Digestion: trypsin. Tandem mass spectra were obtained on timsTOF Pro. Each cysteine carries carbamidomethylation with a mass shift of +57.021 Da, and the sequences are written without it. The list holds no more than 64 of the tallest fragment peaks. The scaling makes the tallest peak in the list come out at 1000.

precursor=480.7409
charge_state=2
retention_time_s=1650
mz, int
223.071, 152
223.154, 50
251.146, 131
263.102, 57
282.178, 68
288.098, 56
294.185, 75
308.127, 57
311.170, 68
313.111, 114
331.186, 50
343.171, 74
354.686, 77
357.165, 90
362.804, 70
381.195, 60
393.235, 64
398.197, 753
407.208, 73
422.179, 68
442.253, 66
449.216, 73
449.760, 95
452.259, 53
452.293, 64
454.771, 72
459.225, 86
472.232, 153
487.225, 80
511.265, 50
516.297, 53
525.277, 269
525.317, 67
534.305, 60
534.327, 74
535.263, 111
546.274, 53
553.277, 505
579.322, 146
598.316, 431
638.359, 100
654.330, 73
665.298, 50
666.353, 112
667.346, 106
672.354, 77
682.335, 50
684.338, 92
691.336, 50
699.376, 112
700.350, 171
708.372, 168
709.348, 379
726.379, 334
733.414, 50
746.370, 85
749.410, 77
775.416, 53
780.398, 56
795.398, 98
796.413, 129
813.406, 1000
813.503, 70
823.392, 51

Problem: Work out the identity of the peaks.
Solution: 354.686 y6-H2O++ | 398.197 y3 | 407.208 y7++ | 472.232 prec-NH3++ | 598.316 y5 | 682.335 b6-H2O | 700.350 b6 | 708.372 y6-H2O | 709.348 y6-NH3 | 726.379 y6 | 795.398 y7-H2O | 796.413 b7-NH3 | 813.406 y7

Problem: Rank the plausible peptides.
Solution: FSQSLHLE - almost certain, 99%